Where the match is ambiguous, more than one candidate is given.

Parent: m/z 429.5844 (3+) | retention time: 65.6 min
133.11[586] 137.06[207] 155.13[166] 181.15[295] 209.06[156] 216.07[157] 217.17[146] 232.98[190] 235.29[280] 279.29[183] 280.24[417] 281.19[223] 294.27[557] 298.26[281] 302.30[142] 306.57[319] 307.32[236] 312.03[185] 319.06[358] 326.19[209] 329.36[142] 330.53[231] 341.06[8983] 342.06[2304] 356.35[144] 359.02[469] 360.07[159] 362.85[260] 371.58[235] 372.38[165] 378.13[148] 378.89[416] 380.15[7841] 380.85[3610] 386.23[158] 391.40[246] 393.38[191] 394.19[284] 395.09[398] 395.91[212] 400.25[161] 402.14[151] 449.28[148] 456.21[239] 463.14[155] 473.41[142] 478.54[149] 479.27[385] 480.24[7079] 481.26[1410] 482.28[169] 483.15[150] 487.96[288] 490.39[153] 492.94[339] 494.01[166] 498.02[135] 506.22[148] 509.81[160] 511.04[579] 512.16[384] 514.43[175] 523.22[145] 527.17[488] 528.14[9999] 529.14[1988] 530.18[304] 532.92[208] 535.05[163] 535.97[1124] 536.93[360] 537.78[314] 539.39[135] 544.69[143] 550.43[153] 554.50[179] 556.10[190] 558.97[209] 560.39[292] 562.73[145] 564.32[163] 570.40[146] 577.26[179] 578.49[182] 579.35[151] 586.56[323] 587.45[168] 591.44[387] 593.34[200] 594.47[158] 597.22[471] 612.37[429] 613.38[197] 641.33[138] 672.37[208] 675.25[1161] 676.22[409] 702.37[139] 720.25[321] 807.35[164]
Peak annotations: y5 = 612.37 | y5²⁺ = 306.57 | y6²⁺ +F = 380.15 | b4 = 528.14 | b5 +F = 675.25 | b4+i = 529.14 | y5+i = 613.38 | b5+i = 676.22
Top hit: MIK(+8)FFLMVNK(+8) - 0.65

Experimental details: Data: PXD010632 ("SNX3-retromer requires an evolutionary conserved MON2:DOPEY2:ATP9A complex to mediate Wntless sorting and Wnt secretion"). Taxonomy: Homo sapiens. SILAC-labelled (light/medium/heavy) RPE-1 cells lysed in NP40 buffer; GFP nanotrap immunoisolation; pooled beads eluted in LDS buffer; SDS-PAGE separation; LC-MS/MS on LTQ Orbitrap Velos. Recorded for this sample: strain: RPE-1; material: cell lysate; extract: GFP nanotrap immunoprecipitation; silac channels: GFP (light), GFP-SNX3 (medium), GFP-SNX12 (heavy). Enzymatic digestion was performed using trypsin. Fragmentation was carried out by CID, with LTQ Orbitrap Velos as the instrument. Fragments were measured at unit resolution, so match them within 0.5 m/z.